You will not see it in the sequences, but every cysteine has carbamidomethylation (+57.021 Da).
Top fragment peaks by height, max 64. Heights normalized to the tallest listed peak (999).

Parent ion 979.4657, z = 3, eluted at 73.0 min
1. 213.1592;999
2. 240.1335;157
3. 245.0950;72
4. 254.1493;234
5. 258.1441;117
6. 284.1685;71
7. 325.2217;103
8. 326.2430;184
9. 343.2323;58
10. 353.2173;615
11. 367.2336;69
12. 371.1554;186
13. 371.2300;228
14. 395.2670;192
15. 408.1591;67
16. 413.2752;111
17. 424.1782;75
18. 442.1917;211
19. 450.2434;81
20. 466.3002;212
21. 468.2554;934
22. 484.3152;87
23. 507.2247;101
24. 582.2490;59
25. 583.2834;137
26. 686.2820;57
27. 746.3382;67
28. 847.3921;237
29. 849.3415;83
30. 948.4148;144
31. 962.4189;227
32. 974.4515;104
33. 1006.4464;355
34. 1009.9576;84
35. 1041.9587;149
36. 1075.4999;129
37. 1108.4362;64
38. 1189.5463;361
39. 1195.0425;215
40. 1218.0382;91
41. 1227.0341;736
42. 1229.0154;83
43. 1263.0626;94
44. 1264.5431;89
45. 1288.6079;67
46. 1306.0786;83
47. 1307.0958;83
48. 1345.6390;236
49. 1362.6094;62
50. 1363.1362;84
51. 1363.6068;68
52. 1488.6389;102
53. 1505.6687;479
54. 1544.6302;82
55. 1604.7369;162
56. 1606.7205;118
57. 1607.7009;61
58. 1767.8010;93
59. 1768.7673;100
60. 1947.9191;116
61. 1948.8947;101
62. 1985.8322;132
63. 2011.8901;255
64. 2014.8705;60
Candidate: VIISAPSADAPM[+15.9949]YVCGVNLDTYDPSHK, probability 99%
Molecular formula: C128H198N32O43S2
Calculated monoisotopic mass: 2935.3732 Da
Precursor error: +0.7 ppm
Matched intensity: 70%
Observed mass: 2935.375 Da
Fragment ions: b2 = 213.1592, y4 = 468.2554, y22++ = 1227.0341, y13 = 1505.6687, y10 = 1189.5463, y17++ = 1006.4464, y17 = 2011.8901, y7 = 847.3921, y12 = 1345.6390, y8 = 962.4189, y22-CH4SO++ = 1195.0425, b5-H2O = 466.3002, internal PSADA = 442.1917, b4-H2O = 395.2670, internal PSAD = 371.1554, b3 = 326.2430, y14 = 1604.7369, y18++ = 1041.9587, y5 = 583.2834, y9 = 1075.4999, b4 = 413.2752, y17-CH4SO++ = 974.4515, y13-NH3 = 1488.6389, internal PM[+15.9949]YV = 507.2247, y15 = 1767.8010, y22-H2O++ = 1218.0382, b5 = 484.3152, y24++ = 1306.0786, y4-H2O = 450.2434, internal PM[+15.9949] = 245.0950, y2 = 284.1685, internal PM[+15.9949]Y = 408.1591, y6 = 746.3382, y11 = 1288.6079, y25++ = 1362.6094

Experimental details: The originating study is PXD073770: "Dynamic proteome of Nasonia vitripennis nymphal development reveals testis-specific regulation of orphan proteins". Origin (species): Nasonia vitripennis. Protease used: trypsin. Tandem mass spectra were obtained on Q Exactive HF.